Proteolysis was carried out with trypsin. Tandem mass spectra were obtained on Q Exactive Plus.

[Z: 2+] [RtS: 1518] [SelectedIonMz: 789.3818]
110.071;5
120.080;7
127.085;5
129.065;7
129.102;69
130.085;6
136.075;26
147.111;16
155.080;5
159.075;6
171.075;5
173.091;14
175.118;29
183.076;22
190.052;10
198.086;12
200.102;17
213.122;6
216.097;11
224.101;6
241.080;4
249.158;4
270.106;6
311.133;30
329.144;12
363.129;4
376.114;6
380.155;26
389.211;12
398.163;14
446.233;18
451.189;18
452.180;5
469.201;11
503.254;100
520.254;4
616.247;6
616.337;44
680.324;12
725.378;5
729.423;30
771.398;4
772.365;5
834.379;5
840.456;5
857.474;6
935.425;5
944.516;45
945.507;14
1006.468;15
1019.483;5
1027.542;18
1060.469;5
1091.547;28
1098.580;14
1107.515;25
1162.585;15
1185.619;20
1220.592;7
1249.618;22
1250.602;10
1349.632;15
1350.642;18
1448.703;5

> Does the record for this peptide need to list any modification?
Yep: oxidation on M6.

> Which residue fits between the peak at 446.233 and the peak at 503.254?
The residue matching the gap of 57.021 is glycine (G), residue mass 57.021.

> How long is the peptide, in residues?
The peptide is 16 residues long.

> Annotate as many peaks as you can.
y1-H2O (129.102), y1-NH3 (130.085), y1 (147.111), int SA (159.075), a2 (173.091), b2-H2O (183.076), int QS-H2O (198.086), int AQ (200.102), int QS (216.097), b3-H2O (311.133), b3 (329.144), int M(ox)SQ (363.129), y4 (389.211), b4-H2O (398.163), y5 (446.233), b5-H2O (469.201), y6 (503.254), y7 (616.337), y14-H2O^2+ (680.324), y8 (729.423), y9-NH3 (840.456), y9 (857.474), y10 (944.516), y11-CH4SO (1027.542), y11 (1091.547), y12-CH4SO (1098.580), y12 (1162.585), y13-CH4SO (1185.619), y13 (1249.618), y15 (1448.703)

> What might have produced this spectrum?
EAQSAM(ox)SQLLGGGGQK - 99%

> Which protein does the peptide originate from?
Mitochondrial import inner membrane translocase subunit Tim21 (PHATRDRAFT_42559, B7FRQ3), residues 230 to 245.

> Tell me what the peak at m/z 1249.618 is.
m/z 1249.618 is labelled y13, which refers to the last 13 residues (SAMSQLLGGGGQK), charge 1+.

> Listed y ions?
y1, y4, y5, y6, y7, y8, y9, y10, y11, y12, y13 and y15.

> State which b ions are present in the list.
b3.